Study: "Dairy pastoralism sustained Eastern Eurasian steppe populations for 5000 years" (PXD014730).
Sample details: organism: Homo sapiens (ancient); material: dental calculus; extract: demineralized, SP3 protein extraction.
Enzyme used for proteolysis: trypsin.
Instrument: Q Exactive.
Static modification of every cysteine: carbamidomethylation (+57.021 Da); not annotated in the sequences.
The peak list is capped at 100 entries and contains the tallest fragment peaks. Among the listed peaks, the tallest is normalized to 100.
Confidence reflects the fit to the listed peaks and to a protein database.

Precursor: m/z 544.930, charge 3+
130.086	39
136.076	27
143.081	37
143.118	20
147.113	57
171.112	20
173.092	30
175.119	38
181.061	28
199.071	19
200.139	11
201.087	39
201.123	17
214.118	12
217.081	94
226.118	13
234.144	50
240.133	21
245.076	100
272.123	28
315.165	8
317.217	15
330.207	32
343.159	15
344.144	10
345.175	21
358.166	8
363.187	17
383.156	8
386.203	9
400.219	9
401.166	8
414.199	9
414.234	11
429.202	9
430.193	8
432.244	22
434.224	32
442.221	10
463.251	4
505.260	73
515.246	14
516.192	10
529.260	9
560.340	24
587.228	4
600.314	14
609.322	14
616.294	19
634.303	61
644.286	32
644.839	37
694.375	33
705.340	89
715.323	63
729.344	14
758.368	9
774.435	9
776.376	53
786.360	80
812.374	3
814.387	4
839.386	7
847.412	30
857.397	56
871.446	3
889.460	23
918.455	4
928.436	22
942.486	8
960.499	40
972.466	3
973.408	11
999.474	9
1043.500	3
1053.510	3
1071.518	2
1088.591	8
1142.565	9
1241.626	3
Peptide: AKADEEAAAAAEAAESK
Match probability: 99%
Modified residues: none; Formula: C66H109N19O29; Theoretical neutral mass: 1631.7639 Da; Bond coverage: 14 of 16; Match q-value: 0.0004
Peak identities: {"245.076": "internal-DE", "217.081": "internal-ES", "705.340": "y7", "786.360": "b8", "505.260": "y5", "715.323": "b7", "634.303": "y6", "147.113": "y1", "857.397": "b9", "776.376": "y8", "234.144": "y2", "201.087": "internal-EA", "130.086": "y1-NH3", "143.081": "internal-AA", "434.224": "y4", "644.286": "b6", "847.412": "y9", "173.092": "y3-H2O++", "272.123": "internal-EAA", "928.436": "b10", "345.175": "y3-H2O", "616.294": "y6-H2O", "199.071": "internal-ES-H2O", "363.187": "y3", "343.159": "internal-EAAA", "515.246": "b5", "214.118": "internal-AAA", "200.139": "b2", "386.203": "b4", "999.474": "b11", "758.368": "y8-H2O", "429.202": "b9++", "358.166": "b7++", "315.165": "internal-KAD", "401.166": "internal-EEAA", "839.386": "b9-H2O", "918.455": "y10", "972.466": "y11-NH3"}